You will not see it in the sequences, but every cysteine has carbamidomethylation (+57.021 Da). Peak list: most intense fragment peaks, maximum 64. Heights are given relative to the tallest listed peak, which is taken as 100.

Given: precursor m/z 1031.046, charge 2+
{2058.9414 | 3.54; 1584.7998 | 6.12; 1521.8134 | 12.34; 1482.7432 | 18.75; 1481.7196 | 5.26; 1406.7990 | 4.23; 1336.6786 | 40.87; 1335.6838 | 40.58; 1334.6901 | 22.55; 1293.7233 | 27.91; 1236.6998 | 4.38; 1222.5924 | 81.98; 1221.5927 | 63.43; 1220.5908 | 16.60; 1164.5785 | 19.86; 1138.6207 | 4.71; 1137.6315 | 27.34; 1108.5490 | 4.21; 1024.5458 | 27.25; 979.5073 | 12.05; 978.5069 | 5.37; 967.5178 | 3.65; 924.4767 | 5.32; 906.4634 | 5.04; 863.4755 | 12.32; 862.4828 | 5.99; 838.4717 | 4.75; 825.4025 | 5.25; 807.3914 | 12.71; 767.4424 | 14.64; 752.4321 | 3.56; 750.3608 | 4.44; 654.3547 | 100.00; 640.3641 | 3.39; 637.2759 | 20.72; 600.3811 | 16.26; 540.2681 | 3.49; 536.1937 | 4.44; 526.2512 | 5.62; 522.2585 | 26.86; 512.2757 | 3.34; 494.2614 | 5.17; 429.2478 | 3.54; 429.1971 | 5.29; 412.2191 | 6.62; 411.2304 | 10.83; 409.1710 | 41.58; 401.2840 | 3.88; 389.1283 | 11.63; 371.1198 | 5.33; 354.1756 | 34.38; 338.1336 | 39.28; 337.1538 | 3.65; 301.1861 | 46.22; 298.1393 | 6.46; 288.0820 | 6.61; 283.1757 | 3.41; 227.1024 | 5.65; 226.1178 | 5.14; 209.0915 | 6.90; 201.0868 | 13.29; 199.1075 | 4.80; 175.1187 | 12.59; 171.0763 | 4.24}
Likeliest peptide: EPEALDLGVLGEALPQQPGK
Reliability: confident
Mods: none
Calculated monoisotopic mass: 2060.0790 Da
Matched intensity: 54%
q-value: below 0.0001
From protein: Epsin-3 (Epn3, Q91W69)
Position in protein: 468-487
Protein's organism: Mus musculus
Precursor neutral mass: 2060.077 Da
Order not fixed by the main ion series: E1-P2, E3-L5, P15-Q16, P18-K20
Peak identities: 199.1075 a2 | 201.0868 int. EA | 209.0915 b2-18 | 226.1178 int. PQ | 227.1024 b2 | 283.1757 y3-18 | 298.1393 int. PEA | 301.1861 y3 | 338.1336 b3-18 | 354.1756 int. PQQ | 409.1710 b4-18 | 412.2191 y4-17 | 429.1971 int. EALD | 429.2478 y4 | 512.2757 a5 | 522.2585 b5-18 | 526.2512 int. PEALD | 540.2681 b5 | 637.2759 b6-18 | 654.3547 y6 | 750.3608 b7-18 | 767.4424 y7 | 807.3914 b8-18 | 825.4025 b8 | 838.4717 y8 | 906.4634 b9-18 | 924.4767 b9 | 967.5178 y9 | 1024.5458 y10 | 1137.6315 y11 | 1236.6998 y12 | 1293.7233 y13 | 1406.7990 y14 | 1521.8134 y15

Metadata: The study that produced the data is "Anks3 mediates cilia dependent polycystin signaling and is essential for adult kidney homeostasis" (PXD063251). The sample comes from Mus musculus. Proteolysis was carried out with trypsin. MS instrument: Q Exactive Plus.